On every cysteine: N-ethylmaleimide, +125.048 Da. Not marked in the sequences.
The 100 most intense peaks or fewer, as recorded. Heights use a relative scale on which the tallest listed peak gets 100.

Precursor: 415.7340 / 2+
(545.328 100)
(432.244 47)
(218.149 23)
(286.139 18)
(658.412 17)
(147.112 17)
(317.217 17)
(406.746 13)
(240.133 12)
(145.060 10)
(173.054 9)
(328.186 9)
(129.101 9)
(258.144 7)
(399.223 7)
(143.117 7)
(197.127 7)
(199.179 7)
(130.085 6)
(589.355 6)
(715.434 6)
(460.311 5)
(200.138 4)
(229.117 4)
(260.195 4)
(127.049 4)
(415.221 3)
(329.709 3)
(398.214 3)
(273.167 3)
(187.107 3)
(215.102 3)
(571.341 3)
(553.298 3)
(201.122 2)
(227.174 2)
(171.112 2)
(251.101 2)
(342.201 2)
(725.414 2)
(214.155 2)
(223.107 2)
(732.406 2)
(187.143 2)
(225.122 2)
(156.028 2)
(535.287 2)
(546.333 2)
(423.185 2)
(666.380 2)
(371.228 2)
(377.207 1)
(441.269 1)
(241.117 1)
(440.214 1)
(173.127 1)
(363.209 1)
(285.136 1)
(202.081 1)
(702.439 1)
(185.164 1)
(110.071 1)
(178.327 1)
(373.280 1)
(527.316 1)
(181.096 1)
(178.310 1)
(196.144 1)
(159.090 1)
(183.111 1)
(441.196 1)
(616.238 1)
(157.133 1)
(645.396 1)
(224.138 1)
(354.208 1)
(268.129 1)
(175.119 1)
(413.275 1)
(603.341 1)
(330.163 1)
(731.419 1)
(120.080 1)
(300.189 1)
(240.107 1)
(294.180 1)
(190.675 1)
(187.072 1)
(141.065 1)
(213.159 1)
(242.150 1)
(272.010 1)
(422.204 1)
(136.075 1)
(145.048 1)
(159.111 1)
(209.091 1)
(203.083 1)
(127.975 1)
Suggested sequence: DGLIDVAK - 0.99
Molecular formula: C36H63N9O13; Backbone bonds with an ion: 7 of 7; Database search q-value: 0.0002; Precursor neutral mass: 829.453 Da; Order not fixed by the main ion series: none
Annotated peaks:
129.101  y1-H2O
130.085  y1-NH3
143.117  internal GL-CO
145.060  a2
147.112  y1
171.112  internal GL
173.054  b2
187.107  internal DV-CO
199.179  internal LI-CO
200.138  y2-H2O
201.122  y2-NH3
215.102  internal DV
218.149  y2
227.174  internal LI
229.117  internal ID
258.144  a3
268.129  b3-H2O
273.167  y5²⁺
286.139  b3
300.189  y3-NH3
317.217  y3
328.186  internal IDV
329.709  y6²⁺
342.201  internal LID
371.228  a4
399.223  b4
432.244  y4
441.269  internal LIDV
527.316  y5-H2O
545.328  y5
546.333  y5+i
658.412  y6
715.434  y7

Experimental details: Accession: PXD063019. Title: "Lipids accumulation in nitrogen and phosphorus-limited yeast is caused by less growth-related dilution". Species in the dataset: Yarrowia lipolytica and Rhodotorula toruloides. Experimental condition: strain: IFO0880; material: cells; method: label-free data-dependent acquisition, Orbitrap Fusion Lumos. Digestion protease: trypsin. MS2 fragmentation method: HCD.